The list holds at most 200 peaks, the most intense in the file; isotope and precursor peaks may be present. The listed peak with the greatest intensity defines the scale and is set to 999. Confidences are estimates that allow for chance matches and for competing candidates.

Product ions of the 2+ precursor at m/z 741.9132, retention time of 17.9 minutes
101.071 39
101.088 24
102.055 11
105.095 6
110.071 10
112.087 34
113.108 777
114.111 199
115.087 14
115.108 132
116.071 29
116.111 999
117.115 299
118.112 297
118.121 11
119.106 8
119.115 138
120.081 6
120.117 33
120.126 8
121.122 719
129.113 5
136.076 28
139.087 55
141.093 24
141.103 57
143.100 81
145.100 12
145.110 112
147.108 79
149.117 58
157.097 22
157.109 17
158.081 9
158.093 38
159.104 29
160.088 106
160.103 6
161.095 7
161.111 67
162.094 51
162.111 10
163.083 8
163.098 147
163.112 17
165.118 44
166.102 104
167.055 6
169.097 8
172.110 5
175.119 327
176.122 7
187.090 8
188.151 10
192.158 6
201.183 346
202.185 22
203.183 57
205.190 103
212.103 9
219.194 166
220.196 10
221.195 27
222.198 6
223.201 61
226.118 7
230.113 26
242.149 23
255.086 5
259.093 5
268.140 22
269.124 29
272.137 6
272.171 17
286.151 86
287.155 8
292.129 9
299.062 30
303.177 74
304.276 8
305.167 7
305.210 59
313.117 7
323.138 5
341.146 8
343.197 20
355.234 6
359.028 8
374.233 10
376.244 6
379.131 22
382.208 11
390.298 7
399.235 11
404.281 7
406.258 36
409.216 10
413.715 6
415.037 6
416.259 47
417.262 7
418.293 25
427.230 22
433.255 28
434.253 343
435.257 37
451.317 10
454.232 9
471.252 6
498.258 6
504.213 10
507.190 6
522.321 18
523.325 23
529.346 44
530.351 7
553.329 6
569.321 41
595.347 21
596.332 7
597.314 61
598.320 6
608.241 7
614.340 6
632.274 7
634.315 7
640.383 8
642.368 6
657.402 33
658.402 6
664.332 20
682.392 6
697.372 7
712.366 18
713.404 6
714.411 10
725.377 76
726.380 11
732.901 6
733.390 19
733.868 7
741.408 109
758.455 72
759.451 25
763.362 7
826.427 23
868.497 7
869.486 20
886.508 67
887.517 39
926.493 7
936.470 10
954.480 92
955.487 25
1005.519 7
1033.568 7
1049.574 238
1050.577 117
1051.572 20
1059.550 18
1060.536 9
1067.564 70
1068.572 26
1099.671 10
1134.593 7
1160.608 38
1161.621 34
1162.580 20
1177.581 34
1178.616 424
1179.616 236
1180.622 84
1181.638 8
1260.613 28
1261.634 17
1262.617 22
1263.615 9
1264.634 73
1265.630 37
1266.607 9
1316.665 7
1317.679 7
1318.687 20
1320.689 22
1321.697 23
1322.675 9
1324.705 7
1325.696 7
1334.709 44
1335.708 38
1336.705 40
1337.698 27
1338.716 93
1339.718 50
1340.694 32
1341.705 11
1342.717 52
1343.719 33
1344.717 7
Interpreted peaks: {"175.119": "y1 +R", "303.177": "y2 +Q", "416.259": "y3 +I", "529.346": "y4 +L", "657.402": "y5 +Q", "758.455": "y6 +T", "886.508": "y7 +Q", "1049.574": "y8 +Y", "434.253": "b1 +[iTRAQ8plex]-E", "597.314": "b2 +Y", "725.377": "b3 +Q", "826.427": "b4 +T", "954.480": "b5 +Q", "1067.564": "b6 +L", "157.109": "y1-H2O", "158.093": "y1-NH3", "286.151": "y2-NH3", "399.235": "y3-NH3", "640.383": "y5-NH3", "868.497": "y7-H2O", "869.486": "y7-NH3", "936.470": "b5-H2O", "406.258": "a1", "569.321": "a2", "697.372": "a3", "926.493": "a5", "732.901": "parent-H2O++", "733.390": "parent-NH3++", "343.197": "internal TQL", "355.234": "internal QLI", "471.252": "internal QTQL", "101.071": "Q immonium", "102.055": "E immonium", "112.087": "R-NH3 immonium", "129.113": "R immonium", "136.076": "Y immonium", "305.210": "cleaved tag", "113.108": "reporter ion", "114.111": "reporter ion", "115.108": "reporter ion", "116.111": "reporter ion", "117.115": "reporter ion", "118.112": "reporter ion", "118.121": "reporter ion", "119.106": "reporter ion", "119.115": "reporter ion", "120.117": "reporter ion", "121.122": "reporter ion", "176.122": "y1 iso1", "287.155": "y2-NH3 iso1", "417.262": "y3 iso1", "435.257": "b1 iso1", "530.351": "y4 iso1", "598.320": "b2 iso1", "658.402": "y5 iso1", "726.380": "b3 iso1", "887.517": "y7 iso1", "955.487": "b5 iso1", "1050.577": "y8 iso1", "1051.572": "y8 iso2", "1068.572": "b6 iso1"}
Likeliest peptide: [iTRAQ8plex]-EYQTQLIQR [almost certain, 99%]
Molecular formula: C58[13C]7H107N18[15N]O20; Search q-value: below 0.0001; From protein: Cytoplasmic dynein 1 heavy chain 1 (A0A3Q1GM75); Residues: 601-609; Species: Acanthochromis polyacanthus; Measured neutral mass: 1481.812 Da; Order not fixed by the main ion series: none

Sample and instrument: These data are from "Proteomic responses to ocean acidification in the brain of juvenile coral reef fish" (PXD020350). The specimen is from Acanthochromis polyacanthus. Whole brain proteins from AllPrep flow-through, acetone precipitated, urea lysis, trypsin digestion, Sep-Pak desalting, iTRAQ 8-plex labelling of pooled samples, SCX fractionation into 15 fractions, nanoLC-MS/MS on Q Exactive HF, positive mode, top-10 HCD, three technical replicates. Recorded for this sample: material: whole brain; time: juvenile, 5 weeks old; extract: protein, tryptic peptides, SCX fractionated; mixed channels: control and elevated CO2 (short-term, long-term, inter-generational) for sensitive and tolerant parental phenotypes. The peptides come from proteins digested with trypsin. The measurements were made on Q Exactive HF.